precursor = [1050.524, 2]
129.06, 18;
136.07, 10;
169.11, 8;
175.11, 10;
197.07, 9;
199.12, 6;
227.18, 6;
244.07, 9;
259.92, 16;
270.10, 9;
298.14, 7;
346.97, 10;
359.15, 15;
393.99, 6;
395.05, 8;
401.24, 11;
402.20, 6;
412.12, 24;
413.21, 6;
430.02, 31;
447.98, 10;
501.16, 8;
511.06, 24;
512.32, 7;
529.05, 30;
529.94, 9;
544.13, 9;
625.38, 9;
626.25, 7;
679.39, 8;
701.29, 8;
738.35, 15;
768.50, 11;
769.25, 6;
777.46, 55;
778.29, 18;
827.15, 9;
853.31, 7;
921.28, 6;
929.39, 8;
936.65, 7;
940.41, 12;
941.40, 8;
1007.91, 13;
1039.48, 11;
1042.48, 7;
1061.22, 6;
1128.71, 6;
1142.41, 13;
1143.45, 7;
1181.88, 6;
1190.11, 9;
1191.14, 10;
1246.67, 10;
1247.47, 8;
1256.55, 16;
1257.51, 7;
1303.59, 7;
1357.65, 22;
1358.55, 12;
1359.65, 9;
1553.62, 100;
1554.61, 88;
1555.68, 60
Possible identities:
1. SGDSTVPVTNCVSDISHLIR (very high, 99%)
Modified residues: none | Formula: C87H146N26O32S | Calculated monoisotopic mass: 2099.0317 Da | Observed mass: 2099.033 Da | Stretches of unproven order: S1-D3, P7-V8, N10-C11, S16-H17
Explained peaks: 175.11: y1, 401.24: y3, 625.38: y5, 738.35: y6, 853.31: y7, 940.41: y8, 1039.48: y9, 1256.55: y11, 1357.65: y12, 679.39: y12^2, 1553.62: y14, 777.46: y14^2, 921.28: y17^2, 259.92: b3, 346.97: b4, 447.98: b5, 1061.22: b11, 270.10: y2-H2O, 768.50: y14-H2O^2, 430.02: b5-H2O, 529.05: b6-H2O, 1142.41: y10 or b12-H2O, 529.94: b6-H2O+i, 1257.51: y11+i, 1358.55: y12+i, 1554.61: y14+i

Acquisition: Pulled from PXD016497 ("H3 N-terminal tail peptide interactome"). Material from Xenopus laevis was analysed. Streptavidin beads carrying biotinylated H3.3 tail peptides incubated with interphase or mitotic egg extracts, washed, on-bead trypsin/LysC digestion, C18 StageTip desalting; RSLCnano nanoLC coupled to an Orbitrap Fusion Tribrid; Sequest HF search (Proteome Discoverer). The sample: material: egg extract; extract: biotinylated H3.3 N-terminal tail peptide pull-down, streptavidin beads. Cleaved with trypsin. Precursor fragmentation: HCD. Fragments were measured at unit resolution, so match them within 0.5 m/z.